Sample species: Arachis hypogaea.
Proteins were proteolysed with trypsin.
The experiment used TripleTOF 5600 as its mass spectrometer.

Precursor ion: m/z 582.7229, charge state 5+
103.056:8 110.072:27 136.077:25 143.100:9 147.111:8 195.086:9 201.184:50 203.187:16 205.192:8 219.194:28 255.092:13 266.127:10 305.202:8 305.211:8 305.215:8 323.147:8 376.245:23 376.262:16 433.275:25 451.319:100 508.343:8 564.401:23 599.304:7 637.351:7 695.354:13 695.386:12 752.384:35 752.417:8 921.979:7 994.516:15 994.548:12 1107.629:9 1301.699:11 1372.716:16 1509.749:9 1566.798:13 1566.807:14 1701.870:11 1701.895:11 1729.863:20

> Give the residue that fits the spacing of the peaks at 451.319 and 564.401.
That is a gap of 113.082, so it matches leucine or isoleucine (L/I) (residue mass 113.084).

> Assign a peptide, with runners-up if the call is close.
1. [iTRAQ8plex]-AGFDGIEIHGAHGYLIDQFLK[iTRAQ8plex] (prob. 99%)

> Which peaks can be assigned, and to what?
Imm-H at 110.072, Imm-Y at 136.077, internal-HG at 195.086, internal-HGA at 266.127, tag ion at 305.211, internal-GAHG at 323.147, b1 at 376.245, b2 at 433.275, y1 at 451.319, y2 at 564.401, b4 at 695.354, b5 at 752.384, b15++ at 921.979, b7 at 994.516, b10 at 1301.699, b11 at 1372.716, b12 at 1509.749, b13 at 1566.798, a14 at 1701.870, b14 at 1729.863

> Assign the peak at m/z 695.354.
The m/z 695.354 peak is b4, meaning the first 4 residues (AGFD), charge 1+.